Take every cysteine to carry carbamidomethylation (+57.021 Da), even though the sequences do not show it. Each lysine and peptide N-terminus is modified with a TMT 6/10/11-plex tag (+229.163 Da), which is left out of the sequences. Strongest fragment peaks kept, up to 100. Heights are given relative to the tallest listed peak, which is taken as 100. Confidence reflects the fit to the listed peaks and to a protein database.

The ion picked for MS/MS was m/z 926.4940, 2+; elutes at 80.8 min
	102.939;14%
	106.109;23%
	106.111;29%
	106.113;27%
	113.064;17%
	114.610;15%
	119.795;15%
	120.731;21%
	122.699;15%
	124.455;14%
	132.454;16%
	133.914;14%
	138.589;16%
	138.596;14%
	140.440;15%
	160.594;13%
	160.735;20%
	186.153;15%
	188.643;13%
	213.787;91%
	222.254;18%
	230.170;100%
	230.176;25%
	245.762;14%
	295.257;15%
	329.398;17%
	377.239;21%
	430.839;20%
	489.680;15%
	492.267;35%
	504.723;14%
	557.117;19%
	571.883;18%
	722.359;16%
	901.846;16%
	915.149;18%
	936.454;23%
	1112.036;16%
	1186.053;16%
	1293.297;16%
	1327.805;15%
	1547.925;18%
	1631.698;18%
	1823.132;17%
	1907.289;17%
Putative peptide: FDTEVDITYYK
How sure: 90%
Could also be: none close
PTMs: only the fixed ones; Elemental formula: C81[13C]8H132N14[15N]2O26; Theoretical neutral mass: 1850.9708 Da; Bond coverage: 4 of 10; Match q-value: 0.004; Neutral mass: 1850.973 Da; Stretches of unproven order: T3-E4, V5-D6, I7-K11
Fragment assignments: 230.170: cleaved tag, 377.239: b(1), 492.267: b(2), 722.359: b(4), 936.454: b(6)

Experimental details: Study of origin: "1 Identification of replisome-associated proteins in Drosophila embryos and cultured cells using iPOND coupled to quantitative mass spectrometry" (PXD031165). The specimen is from Drosophila melanogaster. Conditions of this sample: material: whole embryos; time: 3-5 h after egg laying (post-MZT); extract: iPOND streptavidin pull-down of EdU-labelled nascent chromatin; multiplexed conditions: EdU pulse and thymidine chase replicates. Protein digestion was performed with trypsin. These are HCD spectra.